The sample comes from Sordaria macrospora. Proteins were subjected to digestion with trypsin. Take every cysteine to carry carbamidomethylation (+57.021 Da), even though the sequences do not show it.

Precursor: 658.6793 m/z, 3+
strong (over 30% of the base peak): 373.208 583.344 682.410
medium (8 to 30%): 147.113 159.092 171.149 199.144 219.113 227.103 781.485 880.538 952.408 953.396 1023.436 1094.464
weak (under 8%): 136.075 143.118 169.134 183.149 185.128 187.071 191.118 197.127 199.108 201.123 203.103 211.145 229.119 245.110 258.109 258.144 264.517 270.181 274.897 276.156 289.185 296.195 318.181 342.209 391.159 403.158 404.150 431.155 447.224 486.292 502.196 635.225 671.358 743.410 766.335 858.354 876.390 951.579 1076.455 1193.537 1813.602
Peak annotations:
147.113: y1 +K
276.156: y2 +E
373.208: y3 +P
486.292: y4 +I
583.344: y5 +P
682.410: y6 +V
781.485: y7 +V
880.538: y8 +V
951.579: y9 +A
219.113: b2 +FA
318.181: b3 +V
447.224: b4 +E
766.335: b7 +N(+0.98)GF
952.408: b9 +AD
1023.436: b10 +A
1094.464: b11 +A
1193.537: b12 +V
258.144: y2-18
1076.455: b11-18
191.118: a2
169.134: int. VP-28
171.149: int. VV-28
183.149: int. PI-28
187.071: int. AD
197.127: int. VP
199.108: int. PE-28
199.144: int. VV
201.123: int. VE-28
211.145: int. PI
227.103: int. PE
229.119: int. VE
258.109: int. ADA
270.181: int. AVV
296.195: int. VVP
391.159: int. N(+0.98)GFA
Best match: FAVEN(+0.98)GFADAAVVVPIPEK
Reliability: highly likely, 95%
PTMs: deamidation on N5
Calculated monoisotopic mass: 1973.0146 Da
Precursor error: +0.7 ppm
Intensity explained: 86%
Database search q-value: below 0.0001
Protein: Enoyl reductase (ER) domain-containing protein (SMACR_06812, A0A8S8ZI93)
Species: Sordaria macrospora